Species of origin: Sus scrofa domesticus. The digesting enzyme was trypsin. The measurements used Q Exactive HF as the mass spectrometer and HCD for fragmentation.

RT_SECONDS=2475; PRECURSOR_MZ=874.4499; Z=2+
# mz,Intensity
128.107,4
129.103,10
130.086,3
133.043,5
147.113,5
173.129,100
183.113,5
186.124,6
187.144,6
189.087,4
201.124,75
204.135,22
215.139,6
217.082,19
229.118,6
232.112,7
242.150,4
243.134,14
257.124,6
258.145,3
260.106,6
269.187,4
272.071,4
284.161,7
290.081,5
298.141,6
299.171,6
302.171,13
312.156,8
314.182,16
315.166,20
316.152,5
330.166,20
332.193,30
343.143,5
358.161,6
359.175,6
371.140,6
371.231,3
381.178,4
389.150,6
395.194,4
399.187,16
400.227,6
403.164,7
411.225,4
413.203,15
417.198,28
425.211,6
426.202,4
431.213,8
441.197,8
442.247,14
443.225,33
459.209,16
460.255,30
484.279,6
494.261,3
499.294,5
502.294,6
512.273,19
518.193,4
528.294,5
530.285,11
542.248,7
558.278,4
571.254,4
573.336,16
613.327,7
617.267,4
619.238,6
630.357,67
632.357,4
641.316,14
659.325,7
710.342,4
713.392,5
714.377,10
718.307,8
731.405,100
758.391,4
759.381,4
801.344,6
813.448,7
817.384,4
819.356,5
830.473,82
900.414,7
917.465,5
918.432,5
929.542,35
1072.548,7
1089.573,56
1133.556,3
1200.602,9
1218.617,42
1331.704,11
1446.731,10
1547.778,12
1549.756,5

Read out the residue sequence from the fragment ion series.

The precursor at m/z 874.4499 with charge 2+ has a neutral mass of 1746.885 Da.

y series, read from the C-terminus, beginning at water plus a proton (19.018):
y1 147.113: +128.095 = K
y2 204.135: +57.022 = G
y3 332.193: +128.058 = Q
y4 460.255: +128.062 = Q
y5 573.336: +113.081 = L/I
y6 630.357: +57.021 = G
y7 731.405: +101.048 = T
y8 830.473: +99.068 = V
y9 929.542: +99.069 = V
y10 1089.573: +160.031 = C(+57.02)
y11 1218.617: +129.044 = E
y12 1331.704: +113.087 = L/I
y13 1446.731: +115.027 = D
y14 1547.778: +101.047 = T
End of the y ladder to MH+: 200.11 = a gap consistent with L/I + S, or T + V

With a proton (1.007) as the starting point, the b ladder from the N-terminus reads:
b2 201.124: +200.117 = a gap consistent with L/I + S, or T + V
b3 302.171: +101.047 = T
b4 417.198: +115.027 = D
b5 530.285: +113.087 = L/I
b6 659.325: +129.040 = E
b7 819.356: +160.031 = C(+57.02)
b8 918.432: +99.076 = V

Result: <gap 200.117>TDLEC(+57.02)VVTGLQQGK, incomplete where a mass is shown. Read L as L or I.

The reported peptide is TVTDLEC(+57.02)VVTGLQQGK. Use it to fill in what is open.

200.117 = TV (calculated 200.116)
Peptide mass: 1746.882 Da (calculated).

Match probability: 99%
Peaks accounted for:
| m/z | ion |
|---|---|
| 173.129 | a2+ |
| 731.405 | y7+ |
| 830.473 | y8+ |
| 201.124 | b2+ |
| 630.357 | y6+ |
| 1089.573 | y10+ |
| 1218.617 | y11+ |
| 929.542 | y9+ |
| 443.225 | y4-NH3+ |
| 332.193 | y3+ |
| 460.255 | y4+ |
| 417.198 | b4+ |
| 204.135 | y2+ |
| 315.166 | y3-NH3+ |
| 330.166 | int. TDL |
| 217.082 | int. TD |
| 512.273 | b5-H2O+ |
| 573.336 | y5+ |
| 459.209 | int. TDLE |
| 314.182 | y3-H2O+ |
| 399.187 | b4-H2O+ |
| 641.316 | b6-H2O+ |
| 243.134 | int. LE |
| 302.171 | b3+ |
| 1547.778 | y14+ |
| 1331.704 | y12+ |
| 530.285 | b5+ |
| 129.103 | y1-H2O+ |
| 1446.731 | y13+ |
| 714.377 | y7-NH3+ |
| 1200.602 | y11-H2O+ |
| 312.156 | int. TDL-H2O |
| 403.164 | int. LEC(+57.02) |
| 900.414 | b8-H2O+ |
| 1072.548 | y10-NH3+ |
| 284.161 | b3-H2O+ |
| 659.325 | b6+ |
| 613.327 | y6-NH3+ |
| 232.112 | int. C(+57.02)V-CO |
| 813.448 | y8-NH3+ |
| 801.344 | b7-H2O+ |
| 358.161 | int. DLE |
| 371.140 | int. EC(+57.02)V-H2O |
| 260.106 | int. C(+57.02)V |
| 186.124 | y2-H2O+ |
| 359.175 | int. C(+57.02)VV |
| 299.171 | int. GLQ |
| 389.150 | int. EC(+57.02)V |
| 257.124 | int. QQ |
| 229.118 | int. DL |
| 298.141 | int. VTD-H2O |
| 215.139 | int. LE-CO |
| 147.113 | y1+ |
| 290.081 | int. EC(+57.02) |
| 316.152 | int. VTD |
| 713.392 | y7-H2O+ |
| 819.356 | b7+ |
| 183.113 | b2-H2O+ |
| 918.432 | b8+ |
| 133.043 | immonium C(cam) |
| 189.087 | int. TD-CO |
| 242.150 | int. LQ |
| 272.071 | int. EC(+57.02)-H2O |
| 518.193 | int. DLEC(+57.02) |
| 130.086 | y1-NH3+ |
| 371.231 | int. VTGL |
| 258.145 | int. VTG |